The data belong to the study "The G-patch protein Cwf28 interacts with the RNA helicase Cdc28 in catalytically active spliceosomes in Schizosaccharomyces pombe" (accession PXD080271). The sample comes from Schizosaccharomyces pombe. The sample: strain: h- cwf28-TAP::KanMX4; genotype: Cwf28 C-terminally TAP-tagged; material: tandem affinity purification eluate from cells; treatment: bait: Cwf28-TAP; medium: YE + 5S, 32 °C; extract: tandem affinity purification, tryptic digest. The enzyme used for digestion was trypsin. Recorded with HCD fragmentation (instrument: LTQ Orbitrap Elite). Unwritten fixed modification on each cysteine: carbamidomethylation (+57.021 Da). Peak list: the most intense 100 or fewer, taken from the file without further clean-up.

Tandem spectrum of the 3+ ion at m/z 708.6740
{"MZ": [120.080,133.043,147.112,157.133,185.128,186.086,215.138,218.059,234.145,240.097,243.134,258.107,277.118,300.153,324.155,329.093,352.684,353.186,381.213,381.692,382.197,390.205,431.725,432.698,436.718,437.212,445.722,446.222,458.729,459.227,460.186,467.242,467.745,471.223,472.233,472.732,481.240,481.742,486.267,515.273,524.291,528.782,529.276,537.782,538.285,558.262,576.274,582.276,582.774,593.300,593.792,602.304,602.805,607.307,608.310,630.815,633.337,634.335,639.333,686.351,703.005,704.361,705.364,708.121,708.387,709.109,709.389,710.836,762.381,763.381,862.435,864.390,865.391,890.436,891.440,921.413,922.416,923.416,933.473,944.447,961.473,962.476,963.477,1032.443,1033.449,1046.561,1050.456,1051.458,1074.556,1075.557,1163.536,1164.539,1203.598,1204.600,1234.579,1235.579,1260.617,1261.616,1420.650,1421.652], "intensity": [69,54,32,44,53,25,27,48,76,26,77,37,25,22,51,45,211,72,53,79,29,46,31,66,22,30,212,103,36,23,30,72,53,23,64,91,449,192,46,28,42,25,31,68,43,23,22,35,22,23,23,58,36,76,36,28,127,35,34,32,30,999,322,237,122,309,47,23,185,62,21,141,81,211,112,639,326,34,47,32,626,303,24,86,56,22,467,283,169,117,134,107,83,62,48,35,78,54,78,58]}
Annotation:
  147.112 y1+ +K
  234.145 y2+ +S
  381.213 y3+ +F
  607.307 y5+ +PE
  704.361 y6+ +P
  352.684 y6++
  864.390 y7+ +C
  432.698 y7++
  921.413 y8+ +G
  1050.456 y9+ +E
  1163.536 y10+ +L
  582.276 y10++
  1234.579 y11+ +A
  486.267 b4+
  633.337 b5+ +F
  762.381 b6+ +E
  381.692 b6++
  890.436 b7+ +Q
  445.722 b7++
  961.473 b8+ +A
  481.240 b8++
  1074.556 b9+ +L
  537.782 b9++
  1203.598 b10+ +E
  602.304 b10++
  1260.617 b11+ +G
  630.815 b11++
  1420.650 b12+ +C
  710.836 b12++
  686.351 y6-H2O+
  1032.443 y9-H2O+
  436.718 b7-H2O++
  437.212 b7-NH3++
  944.447 b8-NH3+
  472.233 b8-H2O++
  472.732 b8-NH3++
  528.782 b9-H2O++
  593.300 b10-H2O++
  593.792 b10-NH3++
  862.435 a7+
  933.473 a8+
  1046.561 a9+
  157.133 AL-CO internal
  185.128 AL internal
  215.138 LE-CO internal
  218.059 GC internal
  240.097 EQ-H2O internal
  243.134 LE internal
  258.107 EQ internal
  277.118 FE internal
  300.153 LEG internal
  324.155 PPE internal
  390.205 LFE internal
  460.186 LEGC internal
  471.223 PPEF internal
  120.080 imm. F
  133.043 imm. C(cam)
  353.186 y6++ iso1
  382.197 b6++ iso1
  446.222 b7++ iso1
  481.742 b8++ iso1
  538.285 b9++ iso1
  582.774 y10++ iso1
  602.805 b10++ iso1
  608.310 y5+ iso1
  634.335 b5+ iso1
  705.364 y6+ iso1
  763.381 b6+ iso1
  865.391 y7+ iso1
  891.440 b7+ iso1
  922.416 y8+ iso1
  923.416 y8+ iso2
  962.476 b8+ iso1
  963.477 b8+ iso2
  1033.449 y9-H2O+ iso1
  1051.458 y9+ iso1
  1075.557 b9+ iso1
  1164.539 y10+ iso1
  1204.600 b10+ iso1
  1235.579 y11+ iso1
  1261.616 b11+ iso1
  1421.652 b12+ iso1
First choice: TRDLFEQALEGCPPEFSK [0.99]
PTMs: only the fixed ones | Matched intensity: 88% | Cleavages seen: 13 of 17 | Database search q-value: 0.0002 | Order not fixed by the main ion series: T1-L4, P14-E15